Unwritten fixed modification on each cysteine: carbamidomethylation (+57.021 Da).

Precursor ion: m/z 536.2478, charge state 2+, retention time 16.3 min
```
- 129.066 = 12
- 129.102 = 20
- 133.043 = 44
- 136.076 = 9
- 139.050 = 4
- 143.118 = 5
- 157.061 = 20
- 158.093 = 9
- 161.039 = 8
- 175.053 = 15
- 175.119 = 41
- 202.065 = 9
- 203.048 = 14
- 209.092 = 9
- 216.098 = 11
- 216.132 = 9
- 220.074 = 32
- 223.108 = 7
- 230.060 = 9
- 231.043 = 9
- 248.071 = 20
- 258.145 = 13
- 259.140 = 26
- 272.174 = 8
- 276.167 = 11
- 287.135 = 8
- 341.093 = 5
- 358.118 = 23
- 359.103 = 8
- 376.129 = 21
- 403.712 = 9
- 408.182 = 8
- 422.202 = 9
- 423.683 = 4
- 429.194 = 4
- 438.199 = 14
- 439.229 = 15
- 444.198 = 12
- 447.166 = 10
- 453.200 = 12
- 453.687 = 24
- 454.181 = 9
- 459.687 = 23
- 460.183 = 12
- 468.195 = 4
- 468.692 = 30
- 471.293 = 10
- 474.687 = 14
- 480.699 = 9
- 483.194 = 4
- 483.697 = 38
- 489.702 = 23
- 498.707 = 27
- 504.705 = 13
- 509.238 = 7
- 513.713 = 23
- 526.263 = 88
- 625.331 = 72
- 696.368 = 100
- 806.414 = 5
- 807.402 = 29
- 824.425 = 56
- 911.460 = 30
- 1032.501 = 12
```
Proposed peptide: CSQAVSYTR (confidence 0.99)
Modifications: only the fixed ones; Chemical formula: C43H70N14O16S; Error: -0.4 ppm; Matched intensity: 60%; Observed mass: 1070.481 Da; Order taken from the database: none
Annotation: 133.04 [a1], 136.08 [Imm-Y], 158.09 [y1-NH3], 175.12 [y1], 216.10 [internal-SQ], 220.07 [a2], 230.06 [b2-H2O], 248.07 [b2], 258.15 [internal-AVS], 259.14 [y2-NH3], 276.17 [y2], 287.14 [internal-SQA], 358.12 [b3-H2O], 359.10 [b3-NH3], 376.13 [b3], 403.71 [y7-H2O++], 422.20 [y3-NH3], 439.23 [y3], 447.17 [b4], 509.24 [y4-NH3], 526.26 [y4], 625.33 [y5], 696.37 [y6], 806.41 [y7-H2O], 807.40 [y7-NH3], 824.43 [y7], 911.46 [y8]

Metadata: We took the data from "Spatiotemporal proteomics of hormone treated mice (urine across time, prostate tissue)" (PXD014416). The sample was prepared from Mus musculus. Sample conditions: material: prostate; treatment: untreated; time: 8 weeks. The enzyme used for digestion was trypsin. Spectra were acquired by HCD fragmentation; the instrument was Q Exactive.